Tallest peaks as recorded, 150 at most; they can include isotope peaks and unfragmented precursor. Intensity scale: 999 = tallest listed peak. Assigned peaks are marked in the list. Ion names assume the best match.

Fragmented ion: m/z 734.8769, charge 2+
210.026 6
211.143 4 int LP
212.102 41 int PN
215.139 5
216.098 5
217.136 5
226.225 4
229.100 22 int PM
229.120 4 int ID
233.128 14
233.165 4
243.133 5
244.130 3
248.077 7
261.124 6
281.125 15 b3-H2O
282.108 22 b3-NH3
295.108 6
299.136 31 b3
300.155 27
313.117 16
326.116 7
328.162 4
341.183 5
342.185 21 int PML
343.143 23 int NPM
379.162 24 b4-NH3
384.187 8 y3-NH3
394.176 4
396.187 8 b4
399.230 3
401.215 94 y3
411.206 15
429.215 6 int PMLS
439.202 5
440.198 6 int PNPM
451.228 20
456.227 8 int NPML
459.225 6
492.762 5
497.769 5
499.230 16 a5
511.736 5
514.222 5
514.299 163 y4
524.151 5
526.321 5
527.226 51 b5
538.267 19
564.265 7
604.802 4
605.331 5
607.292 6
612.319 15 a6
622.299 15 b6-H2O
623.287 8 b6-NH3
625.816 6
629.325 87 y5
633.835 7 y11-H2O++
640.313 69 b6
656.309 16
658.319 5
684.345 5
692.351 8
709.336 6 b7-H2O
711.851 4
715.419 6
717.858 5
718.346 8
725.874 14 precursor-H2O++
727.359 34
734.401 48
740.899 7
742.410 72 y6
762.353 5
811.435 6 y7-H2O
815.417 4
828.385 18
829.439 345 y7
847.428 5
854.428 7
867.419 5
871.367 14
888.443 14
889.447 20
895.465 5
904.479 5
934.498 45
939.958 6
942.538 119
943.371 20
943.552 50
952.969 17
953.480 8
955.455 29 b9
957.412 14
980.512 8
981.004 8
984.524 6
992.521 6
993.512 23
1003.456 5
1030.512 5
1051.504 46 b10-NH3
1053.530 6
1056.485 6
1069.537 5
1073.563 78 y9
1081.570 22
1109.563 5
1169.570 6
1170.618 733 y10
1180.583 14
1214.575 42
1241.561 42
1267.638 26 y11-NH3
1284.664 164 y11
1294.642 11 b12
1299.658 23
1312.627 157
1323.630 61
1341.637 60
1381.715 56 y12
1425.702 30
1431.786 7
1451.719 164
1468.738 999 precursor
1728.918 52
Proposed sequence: SPNPMLSIDLPER
Conf.: 99%
Other possibilities: n/a
Modifications: none | Calculated mass: 1467.7392 Da | Bonds covered: 11 of 12 | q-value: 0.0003

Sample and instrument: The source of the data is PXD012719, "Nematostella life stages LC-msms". The sample material stems from Nematostella vectensis. The protease here was trypsin. Acquisition was done on Q Exactive. Fragment peaks have been charge-reduced to 1+ wherever their charge could be determined.